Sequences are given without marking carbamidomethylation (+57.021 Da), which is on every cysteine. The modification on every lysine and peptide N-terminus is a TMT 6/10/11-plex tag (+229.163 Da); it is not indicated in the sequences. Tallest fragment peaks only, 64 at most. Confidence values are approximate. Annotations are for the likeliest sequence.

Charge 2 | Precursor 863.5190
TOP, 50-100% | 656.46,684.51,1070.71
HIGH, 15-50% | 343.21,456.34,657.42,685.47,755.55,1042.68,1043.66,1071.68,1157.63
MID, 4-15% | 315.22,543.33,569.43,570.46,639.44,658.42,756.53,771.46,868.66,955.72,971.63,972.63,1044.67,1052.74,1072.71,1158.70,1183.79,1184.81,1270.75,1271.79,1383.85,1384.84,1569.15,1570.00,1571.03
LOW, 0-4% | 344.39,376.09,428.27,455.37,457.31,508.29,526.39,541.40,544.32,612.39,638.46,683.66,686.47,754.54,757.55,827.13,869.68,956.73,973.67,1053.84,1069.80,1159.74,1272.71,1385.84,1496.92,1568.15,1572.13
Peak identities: 543.33 y5; 656.46 y6; 771.46 y7; 971.63 y9; 1042.68 y10; 1157.63 y11; 1270.75 y12; 1383.85 y13; 343.21 b1; 456.34 b2; 569.43 b3; 684.51 b4; 755.55 b5; 868.66 b6; 955.72 b7; 1070.71 b8; 1183.79 b9; 526.39 y5-NH3; 638.46 y6-H2O; 639.44 y6-NH3; 754.54 y7-NH3; 1052.74 b8-H2O; 315.22 a1; 541.40 a3; 457.31 b2+i; 544.32 y5+i; 570.46 b3+i; 657.42 y6+i; 685.47 b4+i; 756.53 b5+i; 869.68 b6+i; 956.73 b7+i; 972.63 y9+i; 1043.66 y10+i; 1053.84 b8-H2O+i; 1071.68 b8+i; 1158.70 y11+i; 1184.81 b9+i; 1271.79 y12+i; 1384.84 y13+i
Putative peptide: LLLDALSDLPVTAR
Confidence in the match: confident, 99%
Elemental formula: C75[13C]4H137N18[15N]O23; Calculated monoisotopic mass: 1725.0239 Da; Explained intensity: 87%; Bond coverage: 9 of 13; Protein match: TFIIS N-terminal domain-containing protein (PECAL_5P05890, A0A8J2WQ82); Location: 160-173

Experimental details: This one is from Pelagomonas calceolata. Experimental condition: strain: CCMP1756; material: cells; medium: Aquil synthetic seawater; mixed conditions: iron replete, deplete and resupply at high and low light, day and night, plus pooled reference; fraction: 9. Digestion enzyme: trypsin. Instrument: LTQ Orbitrap Velos, CID. Fragment masses are of low resolution, good to about 0.5 m/z.